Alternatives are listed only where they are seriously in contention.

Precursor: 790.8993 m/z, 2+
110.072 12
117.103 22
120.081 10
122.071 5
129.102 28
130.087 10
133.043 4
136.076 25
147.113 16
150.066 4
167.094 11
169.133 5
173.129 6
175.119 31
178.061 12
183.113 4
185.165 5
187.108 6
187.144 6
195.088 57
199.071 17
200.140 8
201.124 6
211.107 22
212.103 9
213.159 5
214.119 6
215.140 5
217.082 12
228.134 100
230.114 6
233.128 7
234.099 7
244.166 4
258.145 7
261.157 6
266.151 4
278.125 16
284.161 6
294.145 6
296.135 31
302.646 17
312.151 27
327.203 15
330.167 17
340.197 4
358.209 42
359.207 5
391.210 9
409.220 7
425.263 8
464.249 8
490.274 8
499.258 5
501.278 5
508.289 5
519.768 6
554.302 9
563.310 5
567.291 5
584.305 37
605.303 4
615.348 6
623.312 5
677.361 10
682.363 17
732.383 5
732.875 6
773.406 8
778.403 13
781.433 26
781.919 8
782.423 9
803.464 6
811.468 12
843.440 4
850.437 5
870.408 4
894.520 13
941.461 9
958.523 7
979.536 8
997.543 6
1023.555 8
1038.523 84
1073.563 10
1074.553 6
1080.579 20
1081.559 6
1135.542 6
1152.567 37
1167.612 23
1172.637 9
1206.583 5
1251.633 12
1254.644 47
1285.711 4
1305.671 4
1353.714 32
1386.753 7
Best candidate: ESIVNPYTNVTTSR, 99%
Chemical formula: C67H109N19O25
Theoretical neutral mass: 1579.7842 Da
Precursor error: -0.1 ppm
Protein match: Alpha actinin sarcomeric (EmuJ_000856100, A0A068Y8Y2)
Protein positions: 598-611
Species: Echinococcus multilocularis
Order not fixed by the main ion series: E1-S2, T11-S13
Ion assignments: 175.12: y1; 464.25: y4; 563.31: y5; 677.36: y6; 778.40: y7; 941.46: y8; 1038.52: y9; 519.77: y9^2; 1152.57: y10; 1251.63: y11; 217.08: b2; 330.17: b3; 1135.54: y10-17; 199.07: b2-18; 312.15: b3-18; 623.31: b6-17; 327.20: int(IVN); 136.08: immonium Y
Further peaks fit a co-eluting peptide: GHTLVDFKVPEPNK, charge 2, m/z 790.93; its peaks: 147.11: y1; 195.09: b2; 261.16: y2; 296.14: b3; 358.21: y3; 409.22: b4; 508.29: b5; 584.31: y5; 811.47: y7; 997.54: b9; 1073.56: y9; 1172.64: y10; 1285.71: y11

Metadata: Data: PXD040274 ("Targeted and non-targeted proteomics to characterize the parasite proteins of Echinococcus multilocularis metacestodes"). Organism: Echinococcus multilocularis. Conditions of this sample: material: metacestode vesicle tissue; method: nanoLC C18, Q Exactive, data-dependent label-free. Proteins were subjected to digestion with trypsin. How were the ions fragmented? By HCD.